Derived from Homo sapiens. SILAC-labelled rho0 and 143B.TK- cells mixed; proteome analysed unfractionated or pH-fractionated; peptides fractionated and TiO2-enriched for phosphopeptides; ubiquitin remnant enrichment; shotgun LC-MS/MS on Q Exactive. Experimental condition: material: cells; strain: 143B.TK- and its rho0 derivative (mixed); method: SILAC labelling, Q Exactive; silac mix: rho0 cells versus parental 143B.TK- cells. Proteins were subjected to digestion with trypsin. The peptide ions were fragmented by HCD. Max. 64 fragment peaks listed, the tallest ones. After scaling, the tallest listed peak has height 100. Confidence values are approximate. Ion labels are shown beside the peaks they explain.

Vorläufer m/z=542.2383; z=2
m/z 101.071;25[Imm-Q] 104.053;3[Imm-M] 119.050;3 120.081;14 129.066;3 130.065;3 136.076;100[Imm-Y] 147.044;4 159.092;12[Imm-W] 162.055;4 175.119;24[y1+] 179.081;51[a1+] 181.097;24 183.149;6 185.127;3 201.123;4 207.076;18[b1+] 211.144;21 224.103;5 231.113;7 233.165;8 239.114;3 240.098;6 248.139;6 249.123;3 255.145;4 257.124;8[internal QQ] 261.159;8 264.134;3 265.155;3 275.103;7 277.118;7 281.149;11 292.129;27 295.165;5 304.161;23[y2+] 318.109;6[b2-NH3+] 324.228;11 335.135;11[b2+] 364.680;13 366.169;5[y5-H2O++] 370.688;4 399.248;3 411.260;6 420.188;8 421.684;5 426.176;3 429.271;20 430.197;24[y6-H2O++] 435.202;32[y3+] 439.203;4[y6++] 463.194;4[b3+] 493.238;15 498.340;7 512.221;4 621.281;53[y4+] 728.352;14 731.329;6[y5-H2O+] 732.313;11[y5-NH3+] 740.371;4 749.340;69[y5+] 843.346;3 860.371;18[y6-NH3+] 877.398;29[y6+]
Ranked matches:
#1 [+43.0058]-YQQWMER (99%)
Modifications: carbamylation on the N-terminus | Calculated monoisotopic mass: 1082.4604 Da | Precursor error: +1.6 ppm | Cleavages seen: 6 of 6 | From protein: Zinc phosphodiesterase ELAC protein 2 (ELAC2, Q9BQ52) | Protein's organism: Homo sapiens | Residues the ladder does not order: none